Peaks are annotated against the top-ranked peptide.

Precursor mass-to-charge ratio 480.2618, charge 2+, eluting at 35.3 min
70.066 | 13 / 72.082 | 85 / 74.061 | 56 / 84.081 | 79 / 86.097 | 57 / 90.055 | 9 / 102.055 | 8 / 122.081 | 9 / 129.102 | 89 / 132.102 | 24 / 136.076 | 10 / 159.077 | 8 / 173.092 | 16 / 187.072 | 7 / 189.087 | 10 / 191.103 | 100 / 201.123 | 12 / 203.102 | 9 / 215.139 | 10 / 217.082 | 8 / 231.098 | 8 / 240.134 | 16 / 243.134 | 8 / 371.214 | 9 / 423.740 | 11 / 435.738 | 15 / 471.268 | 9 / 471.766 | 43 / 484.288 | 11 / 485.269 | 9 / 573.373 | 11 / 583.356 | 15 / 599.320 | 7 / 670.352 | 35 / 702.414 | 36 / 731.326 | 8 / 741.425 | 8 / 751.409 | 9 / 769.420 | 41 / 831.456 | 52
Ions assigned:
mz,ion
90.055,y1
191.103,y2
187.072,b2
485.269,b5
599.320,b7
670.352,b8
769.420,b9
435.738,b10++
173.092,y2-H2O
751.409,b9-H2O
159.077,a2
741.425,a9
201.123,int. VT
72.082,Imm-V
74.061,Imm-T
84.081,Imm-K-NH3
86.097,Imm-L/I
102.055,Imm-E
First choice: GEKGIGGAVTA - 0.99
Chemical formula: C40H70N12O15
Theoretical neutral mass: 958.5084 Da
Matched intensity: 57%
Backbone bonds with an ion: 6 of 10
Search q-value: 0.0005
Protein: Nuclear transcription factor Y subunit beta (NFYB, P25208)
Protein positions: 147-157
Protein's organism: Homo sapiens
Neutral mass: 958.509 Da

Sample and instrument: Sample organism: Homo sapiens. Conditions of this sample: strain: HMy2.C1R transfected with HLA-B*40:02; material: B lymphoblastoid cells; extract: HLA class I-bound peptides (W6/32 immunoaffinity, acid elution). Enzyme: none (no digestion step). Instrument and fragmentation method: Q Exactive, HCD.